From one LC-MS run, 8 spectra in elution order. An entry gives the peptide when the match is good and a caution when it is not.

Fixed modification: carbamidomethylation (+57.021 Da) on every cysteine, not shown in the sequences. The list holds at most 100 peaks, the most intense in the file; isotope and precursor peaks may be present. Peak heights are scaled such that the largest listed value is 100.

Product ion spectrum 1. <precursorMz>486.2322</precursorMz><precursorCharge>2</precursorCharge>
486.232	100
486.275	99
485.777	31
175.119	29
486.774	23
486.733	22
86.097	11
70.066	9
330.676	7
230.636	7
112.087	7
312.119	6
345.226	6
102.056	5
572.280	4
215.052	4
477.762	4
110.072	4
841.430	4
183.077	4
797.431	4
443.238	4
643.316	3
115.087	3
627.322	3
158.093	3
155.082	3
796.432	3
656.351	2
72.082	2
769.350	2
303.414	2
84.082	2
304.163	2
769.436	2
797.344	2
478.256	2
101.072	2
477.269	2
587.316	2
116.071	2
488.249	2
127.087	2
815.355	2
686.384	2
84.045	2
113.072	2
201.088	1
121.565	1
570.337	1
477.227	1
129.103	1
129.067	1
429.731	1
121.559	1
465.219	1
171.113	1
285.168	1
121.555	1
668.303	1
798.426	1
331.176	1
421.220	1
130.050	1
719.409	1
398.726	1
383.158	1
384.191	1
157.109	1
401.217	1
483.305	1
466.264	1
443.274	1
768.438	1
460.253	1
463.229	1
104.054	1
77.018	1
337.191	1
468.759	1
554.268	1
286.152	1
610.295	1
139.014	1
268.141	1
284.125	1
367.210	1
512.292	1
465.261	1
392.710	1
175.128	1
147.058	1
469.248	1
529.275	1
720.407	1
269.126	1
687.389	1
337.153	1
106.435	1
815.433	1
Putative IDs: {"(-17.03)-QAEAERER": "uncertain"}
Ion assignments: a1 at 84.05; imm Q at 101.07; imm E at 102.06; imm R-NH3 at 112.09; a2 at 155.08; y1-H2O at 157.11; y1-NH3 at 158.09; y1 at 175.12; b2 at 183.08; a3 at 284.13; y2-H2O at 286.15; y2 at 304.16; b3 at 312.12; y5 2+ at 330.68; y5 2+ 13C at 331.18; b4 at 383.16; y3-NH3 at 443.24; prec-H2O 2+ at 477.23; prec 2+ at 486.23; prec 2+ 13C at 486.73; y4-NH3 at 572.28; y5-NH3 at 643.32; b6 at 668.30; a7 at 769.35; b7 at 797.34

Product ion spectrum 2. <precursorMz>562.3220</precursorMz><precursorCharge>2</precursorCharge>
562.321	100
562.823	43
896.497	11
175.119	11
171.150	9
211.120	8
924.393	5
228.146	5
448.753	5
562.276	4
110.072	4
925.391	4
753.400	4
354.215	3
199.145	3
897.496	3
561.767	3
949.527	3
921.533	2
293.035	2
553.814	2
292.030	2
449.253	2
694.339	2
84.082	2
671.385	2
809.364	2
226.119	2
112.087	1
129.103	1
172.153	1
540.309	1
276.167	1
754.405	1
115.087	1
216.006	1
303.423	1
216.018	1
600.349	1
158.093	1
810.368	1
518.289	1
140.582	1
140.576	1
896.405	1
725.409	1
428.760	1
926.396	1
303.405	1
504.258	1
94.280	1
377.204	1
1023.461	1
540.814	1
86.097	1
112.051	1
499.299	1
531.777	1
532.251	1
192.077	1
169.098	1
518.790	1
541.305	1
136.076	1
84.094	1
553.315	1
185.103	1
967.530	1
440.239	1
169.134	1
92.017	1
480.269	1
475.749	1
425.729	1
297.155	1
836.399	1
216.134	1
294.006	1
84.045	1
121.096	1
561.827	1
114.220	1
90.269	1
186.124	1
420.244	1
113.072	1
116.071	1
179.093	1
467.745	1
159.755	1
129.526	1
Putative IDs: {"ARPQATGAPVR": "probable"}
PTMs: none | Error: +3.3 ppm | Protein's organism: Candidatus Nitrospira
Ion assignments: imm Q-NH3 at 84.05; imm R-NH3 at 112.09; y1-NH3 at 158.09; int. AP at 169.10; y1 at 175.12; b2-NH3 at 211.12; int. PQ at 226.12; b2 at 228.15; int. PQA at 297.16; y3-NH3 at 354.22; b8 2+ at 377.20; b9 2+ at 425.73; y9-NH3 2+ at 440.24; y9 2+ at 448.75; y9 2+ 13C at 449.25; y5 at 499.30; y10-NH3 2+ at 518.29; y10-NH3 2+ 13C at 518.79; prec-H2O 2+ at 553.32; prec 2+ at 562.32; prec 2+ 13C at 562.82; y6 at 600.35; y7 at 671.39; a8 at 725.41; b8 at 753.40; b8 13C at 754.41; y9 at 896.50; y9 13C at 897.50; a10 at 921.53; b10 at 949.53

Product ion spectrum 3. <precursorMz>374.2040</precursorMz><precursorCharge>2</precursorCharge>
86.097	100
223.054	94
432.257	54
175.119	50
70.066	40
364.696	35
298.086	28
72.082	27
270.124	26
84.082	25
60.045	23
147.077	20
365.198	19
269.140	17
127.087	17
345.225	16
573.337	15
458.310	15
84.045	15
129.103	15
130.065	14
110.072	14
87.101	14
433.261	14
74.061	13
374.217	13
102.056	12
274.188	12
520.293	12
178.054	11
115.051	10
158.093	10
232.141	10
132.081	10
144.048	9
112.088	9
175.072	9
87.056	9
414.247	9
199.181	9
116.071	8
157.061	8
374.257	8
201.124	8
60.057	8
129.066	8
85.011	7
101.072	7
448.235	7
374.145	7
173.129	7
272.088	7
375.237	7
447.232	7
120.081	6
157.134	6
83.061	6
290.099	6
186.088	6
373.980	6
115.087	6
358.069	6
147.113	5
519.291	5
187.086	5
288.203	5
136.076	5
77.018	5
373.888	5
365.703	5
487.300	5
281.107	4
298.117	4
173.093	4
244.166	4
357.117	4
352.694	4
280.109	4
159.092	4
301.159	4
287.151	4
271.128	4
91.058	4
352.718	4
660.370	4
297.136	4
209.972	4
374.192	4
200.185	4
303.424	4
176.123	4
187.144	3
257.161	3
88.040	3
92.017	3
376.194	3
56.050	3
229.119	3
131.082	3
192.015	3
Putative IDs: {"SSDLIGR": "probable"}
PTMs: none | Error: +1.6 ppm | Protein's organism: Candidatus Nitrospira
Ion assignments: a1 at 60.05; imm L/I at 86.10; imm L/I 13C at 87.10; imm D at 88.04; imm R-NH3 at 112.09; a2 at 147.08; b2-H2O at 157.06; y1-NH3 at 158.09; b2 at 175.07; y1 at 175.12; y1 13C at 176.12; y2 at 232.14; b3-H2O at 272.09; b3 at 290.10; y3 at 345.23; y4 at 458.31; y5 at 573.34; y6 at 660.37

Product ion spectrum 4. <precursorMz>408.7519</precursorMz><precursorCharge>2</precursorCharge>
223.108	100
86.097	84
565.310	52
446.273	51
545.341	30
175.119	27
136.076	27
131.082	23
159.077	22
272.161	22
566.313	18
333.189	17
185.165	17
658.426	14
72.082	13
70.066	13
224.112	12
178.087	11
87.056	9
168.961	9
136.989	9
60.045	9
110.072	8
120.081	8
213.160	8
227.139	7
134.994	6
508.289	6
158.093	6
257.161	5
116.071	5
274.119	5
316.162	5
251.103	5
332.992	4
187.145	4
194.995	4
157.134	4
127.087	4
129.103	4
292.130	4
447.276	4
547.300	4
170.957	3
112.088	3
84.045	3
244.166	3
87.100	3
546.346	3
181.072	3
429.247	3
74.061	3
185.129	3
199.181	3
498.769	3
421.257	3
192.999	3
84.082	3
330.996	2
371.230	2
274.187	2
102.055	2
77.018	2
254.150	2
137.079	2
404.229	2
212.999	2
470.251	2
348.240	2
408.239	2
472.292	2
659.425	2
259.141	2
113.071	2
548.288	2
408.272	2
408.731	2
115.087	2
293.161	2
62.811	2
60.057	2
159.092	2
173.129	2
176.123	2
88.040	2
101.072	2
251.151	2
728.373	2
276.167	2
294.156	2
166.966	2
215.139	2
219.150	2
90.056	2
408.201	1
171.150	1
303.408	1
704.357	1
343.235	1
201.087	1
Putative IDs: {"SALVIGTR": "probable"}
PTMs: none | Error: +3.4 ppm | Protein's organism: Candidatus Nitrospira
Ion assignments: a1 at 60.05; imm V at 72.08; imm T at 74.06; imm L/I at 86.10; imm L/I 13C at 87.10; imm R-NH3 at 112.09; a2 at 131.08; int. AL-CO at 157.13; y1-NH3 at 158.09; b2 at 159.08; y1 at 175.12; y1 13C at 176.12; int. AL at 185.13; int. LV-CO at 185.17; int. LV at 213.16; a3 at 244.17; b3-H2O at 254.15; y2-NH3 at 259.14; b3 at 272.16; y2 at 276.17; y3-NH3 at 316.16; y3 at 333.19; a4 at 343.24; b4 at 371.23; y4-NH3 at 429.25; y4 at 446.27; y4 13C at 447.28; y5 at 545.34; y5 13C at 546.35; y6 at 658.43; y6 13C at 659.43
Likely interfering peptide: SYGSFVR [z=2] - b2 at 251.10; y2 at 274.19; y3 at 421.26; y4 at 508.29; y5 at 565.31; y6 at 728.37

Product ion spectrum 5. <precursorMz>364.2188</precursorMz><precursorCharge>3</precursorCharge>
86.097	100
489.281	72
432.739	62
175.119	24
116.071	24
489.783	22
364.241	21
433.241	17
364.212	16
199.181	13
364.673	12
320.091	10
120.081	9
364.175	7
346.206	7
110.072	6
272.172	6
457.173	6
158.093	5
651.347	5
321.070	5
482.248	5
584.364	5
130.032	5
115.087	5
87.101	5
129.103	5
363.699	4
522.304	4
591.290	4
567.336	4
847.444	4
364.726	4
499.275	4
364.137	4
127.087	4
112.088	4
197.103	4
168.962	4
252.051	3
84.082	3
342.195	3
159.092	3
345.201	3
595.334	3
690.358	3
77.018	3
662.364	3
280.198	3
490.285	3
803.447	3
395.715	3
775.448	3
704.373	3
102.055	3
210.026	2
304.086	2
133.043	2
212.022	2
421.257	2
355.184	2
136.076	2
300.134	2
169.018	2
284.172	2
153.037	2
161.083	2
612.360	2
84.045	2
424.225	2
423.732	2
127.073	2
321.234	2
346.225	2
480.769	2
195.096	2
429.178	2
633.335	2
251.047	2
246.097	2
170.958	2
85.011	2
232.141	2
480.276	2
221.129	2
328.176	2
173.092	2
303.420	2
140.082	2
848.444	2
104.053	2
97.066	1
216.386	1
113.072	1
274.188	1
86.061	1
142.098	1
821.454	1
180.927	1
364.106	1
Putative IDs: {"LLGRETFVR": "secure"}
PTMs: none | Error: +4.7 ppm | Protein's organism: Candidatus Nitrospira
Ion assignments: imm E-H2O at 84.05; imm L/I at 86.10; imm L/I 13C at 87.10; imm E at 102.06; imm R-NH3 at 112.09; imm F at 120.08; y1-NH3 at 158.09; y1 at 175.12; a2 at 199.18; y2 at 274.19; y6-NH3 2+ at 395.72; y3 at 421.26; y7-H2O 2+ at 423.73; y7-NH3 2+ at 424.23; y7 2+ at 432.74; y7 2+ 13C at 433.24; y8-H2O 2+ at 480.28; y8-NH3 2+ at 480.77; y8 2+ at 489.28; y8 2+ 13C at 489.78; y8 2+ 13C2 at 490.29; y4 at 522.30; y5-H2O at 633.34; y5 at 651.35; y7-NH3 at 847.44; y7-NH3 13C at 848.44

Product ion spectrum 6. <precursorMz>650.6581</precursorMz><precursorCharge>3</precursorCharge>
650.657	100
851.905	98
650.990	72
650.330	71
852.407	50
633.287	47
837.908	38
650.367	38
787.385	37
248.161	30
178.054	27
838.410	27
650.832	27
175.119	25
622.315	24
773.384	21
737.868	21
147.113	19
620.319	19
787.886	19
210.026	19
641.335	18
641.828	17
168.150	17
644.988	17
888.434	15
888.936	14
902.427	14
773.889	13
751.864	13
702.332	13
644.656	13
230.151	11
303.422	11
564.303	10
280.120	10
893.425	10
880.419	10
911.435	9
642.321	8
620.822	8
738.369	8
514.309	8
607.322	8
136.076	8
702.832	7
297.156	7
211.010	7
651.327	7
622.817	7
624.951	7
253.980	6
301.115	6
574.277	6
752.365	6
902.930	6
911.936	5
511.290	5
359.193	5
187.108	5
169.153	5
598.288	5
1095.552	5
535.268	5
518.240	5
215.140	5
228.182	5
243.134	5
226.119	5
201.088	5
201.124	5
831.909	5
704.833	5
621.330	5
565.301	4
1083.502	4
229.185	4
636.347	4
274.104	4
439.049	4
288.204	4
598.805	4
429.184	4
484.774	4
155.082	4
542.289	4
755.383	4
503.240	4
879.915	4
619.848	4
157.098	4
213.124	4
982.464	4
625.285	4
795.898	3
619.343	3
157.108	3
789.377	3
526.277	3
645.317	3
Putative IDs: {"MREQLNSLRDCVAETK": "probable"}
PTMs: only the fixed ones | Error: +3.4 ppm | Protein's organism: Candidatus Nitrospira
Ion assignments: y1 at 147.11; y2-H2O at 230.15; y2 at 248.16; y3-H2O at 359.19; b10 2+ at 622.32; b10 2+ 13C at 622.82; prec-H2O 3+ at 644.66; prec-NH3 3+ at 644.99; prec-NH3 3+ 13C at 645.32; prec 3+ at 650.66; prec 3+ 13C at 650.99; prec 3+ 13C2 at 651.33; b11 2+ at 702.33; b11 2+ 13C at 702.83; b12 2+ at 751.86; b12 2+ 13C at 752.37; b13 2+ at 787.39; b13 2+ 13C at 787.89; y14 2+ at 831.91; b14 2+ at 851.91; b14 2+ 13C at 852.41; b15-H2O 2+ at 893.43; b15 2+ at 902.43; b15 2+ 13C at 902.93

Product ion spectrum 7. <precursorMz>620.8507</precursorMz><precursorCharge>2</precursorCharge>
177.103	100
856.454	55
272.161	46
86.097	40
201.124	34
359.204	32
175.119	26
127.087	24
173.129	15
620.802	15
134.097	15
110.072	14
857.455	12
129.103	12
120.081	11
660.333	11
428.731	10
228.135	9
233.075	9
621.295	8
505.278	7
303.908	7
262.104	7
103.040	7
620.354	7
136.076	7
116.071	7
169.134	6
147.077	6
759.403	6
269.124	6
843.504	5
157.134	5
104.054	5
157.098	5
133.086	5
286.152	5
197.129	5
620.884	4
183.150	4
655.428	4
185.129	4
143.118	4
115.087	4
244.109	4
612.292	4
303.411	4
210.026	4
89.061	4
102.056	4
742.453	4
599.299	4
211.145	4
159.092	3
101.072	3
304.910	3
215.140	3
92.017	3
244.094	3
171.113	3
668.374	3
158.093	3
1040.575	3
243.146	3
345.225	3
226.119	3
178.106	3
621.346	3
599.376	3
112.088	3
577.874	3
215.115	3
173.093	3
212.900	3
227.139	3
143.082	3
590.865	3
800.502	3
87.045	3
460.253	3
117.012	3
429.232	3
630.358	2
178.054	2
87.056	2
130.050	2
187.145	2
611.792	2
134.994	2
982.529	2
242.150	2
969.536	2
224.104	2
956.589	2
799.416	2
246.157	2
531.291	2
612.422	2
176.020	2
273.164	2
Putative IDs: {"SLALPVSVDPSR": "secure"}
PTMs: none | Error: +3.7 ppm | Protein's organism: Candidatus Nitrospira
Ion assignments: imm L/I at 86.10; imm R-NH3 at 112.09; y1-NH3 at 158.09; a2 at 173.13; y1 at 175.12; b2 at 201.12; b3 at 272.16; b3 13C at 273.16; y3 at 359.20; y8 2+ at 428.73; y8 2+ 13C at 429.23; y6 at 660.33; y7 at 759.40; y8 at 856.45; y8 13C at 857.46; y9 at 969.54; y10 at 1040.58

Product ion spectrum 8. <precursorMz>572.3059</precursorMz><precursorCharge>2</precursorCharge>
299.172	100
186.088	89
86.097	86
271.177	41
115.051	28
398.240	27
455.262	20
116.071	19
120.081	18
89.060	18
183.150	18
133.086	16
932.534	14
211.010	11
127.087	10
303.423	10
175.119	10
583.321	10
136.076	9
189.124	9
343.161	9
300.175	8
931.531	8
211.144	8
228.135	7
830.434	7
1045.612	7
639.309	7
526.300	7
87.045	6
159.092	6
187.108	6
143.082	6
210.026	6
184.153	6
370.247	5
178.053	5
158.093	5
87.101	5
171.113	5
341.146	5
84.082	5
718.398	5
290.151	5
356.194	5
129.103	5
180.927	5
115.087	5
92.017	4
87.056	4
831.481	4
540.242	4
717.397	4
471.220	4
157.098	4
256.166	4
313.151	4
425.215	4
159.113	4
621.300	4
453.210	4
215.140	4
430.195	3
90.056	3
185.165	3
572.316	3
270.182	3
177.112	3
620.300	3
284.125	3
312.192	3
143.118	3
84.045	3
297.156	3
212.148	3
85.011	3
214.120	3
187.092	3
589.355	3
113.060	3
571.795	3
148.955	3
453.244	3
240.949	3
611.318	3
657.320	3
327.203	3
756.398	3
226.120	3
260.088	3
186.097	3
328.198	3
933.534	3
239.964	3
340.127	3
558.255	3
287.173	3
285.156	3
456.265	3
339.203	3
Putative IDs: no reliable match

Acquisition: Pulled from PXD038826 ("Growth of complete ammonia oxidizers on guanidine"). Organism: Candidatus Nitrospira inopinata. Protease for the digest: trypsin. The fragmentation method was HCD, and the measurements were made on Q Exactive HF.